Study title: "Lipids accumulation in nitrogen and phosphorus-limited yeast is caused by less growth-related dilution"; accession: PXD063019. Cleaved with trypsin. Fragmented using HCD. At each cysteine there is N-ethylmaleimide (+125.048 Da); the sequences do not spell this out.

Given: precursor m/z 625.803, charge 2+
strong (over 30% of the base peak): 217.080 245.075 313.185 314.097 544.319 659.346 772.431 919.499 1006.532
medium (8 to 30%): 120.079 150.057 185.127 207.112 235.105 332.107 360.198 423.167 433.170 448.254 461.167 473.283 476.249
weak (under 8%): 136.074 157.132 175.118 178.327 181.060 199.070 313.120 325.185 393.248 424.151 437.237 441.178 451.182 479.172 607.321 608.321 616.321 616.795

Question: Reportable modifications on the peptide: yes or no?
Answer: Nope.

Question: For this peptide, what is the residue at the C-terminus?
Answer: R = arginine.

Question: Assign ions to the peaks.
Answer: 120.08 imm F; 157.13 internal-AI-28; 175.12 y1; 185.13 internal-AI; 207.11 internal-SF-28; 217.08 a2; 235.11 internal-SF; 245.08 b2; 314.10 b3-18; 332.11 b3; 360.20 y3; 451.18 a4; 461.17 b4-18; 473.28 y4; 479.17 b4; 544.32 y5; 616.80 parent-18^2; 659.35 y6; 772.43 y7; 919.50 y8; 1006.53 y9

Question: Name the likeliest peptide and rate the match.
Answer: DESFLDAINAR, probability 99%

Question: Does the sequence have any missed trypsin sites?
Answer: Missed cleavages: none.

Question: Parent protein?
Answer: Pyridoxal phosphate-dependent transferase (AAT19DRAFT_10104, A0A2S9ZZQ5, Rhodotorula toruloides), residues 301 to 311; the same sequence is also encoded elsewhere (other genes: 1).

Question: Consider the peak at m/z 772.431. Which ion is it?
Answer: Ion: y7. m/z: 772.431. Corresponds to the last 7 residues (LDAINAR), charge 1+.